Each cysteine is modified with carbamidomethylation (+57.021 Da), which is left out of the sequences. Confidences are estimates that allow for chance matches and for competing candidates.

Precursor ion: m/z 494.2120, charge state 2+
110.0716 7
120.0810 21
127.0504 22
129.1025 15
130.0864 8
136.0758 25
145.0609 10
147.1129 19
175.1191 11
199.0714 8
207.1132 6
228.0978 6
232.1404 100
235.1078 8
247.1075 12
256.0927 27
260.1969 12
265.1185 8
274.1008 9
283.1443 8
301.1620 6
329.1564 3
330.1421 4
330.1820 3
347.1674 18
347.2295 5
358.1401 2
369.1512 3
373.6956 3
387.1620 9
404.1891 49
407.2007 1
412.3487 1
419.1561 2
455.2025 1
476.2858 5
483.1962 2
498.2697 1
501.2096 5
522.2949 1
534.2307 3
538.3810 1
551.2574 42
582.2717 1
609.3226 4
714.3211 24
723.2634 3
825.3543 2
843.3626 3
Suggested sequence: GSEYFGN[Deamidated]GR
Conf.: near certain
Not ruled out: nothing close
PTMs: deamidation on N7 | Explained intensity: 70% | Cleavages seen: 7 of 8
Peak assignments:
  232.1404 y2+
  404.1891 y4+
  551.2574 y5+
  256.0927 b3-H2O+
  136.0758 imm(Y)
  714.3211 y6+
  127.0504 b2-H2O+
  120.0810 imm(F)
  347.1674 y3+
  175.1191 y1+
  145.0609 b2+
  274.1008 b3+
  387.1620 y4-NH3+
  330.1421 y3-NH3+
  329.1564 y3-H2O+
  843.3626 y7+
  534.2307 y5-NH3+
  419.1561 b4-H2O+
  825.3543 y7-H2O+

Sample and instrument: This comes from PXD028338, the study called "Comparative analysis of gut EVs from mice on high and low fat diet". Origin (species): Mus musculus. Conditions of this sample: material: small intestine-derived extracellular vesicles; treatment: high-fat diet; extract: ultracentrifugation and sucrose cushion EV pellet. The enzyme used for digestion was trypsin. Acquisition was done on Q Exactive HF.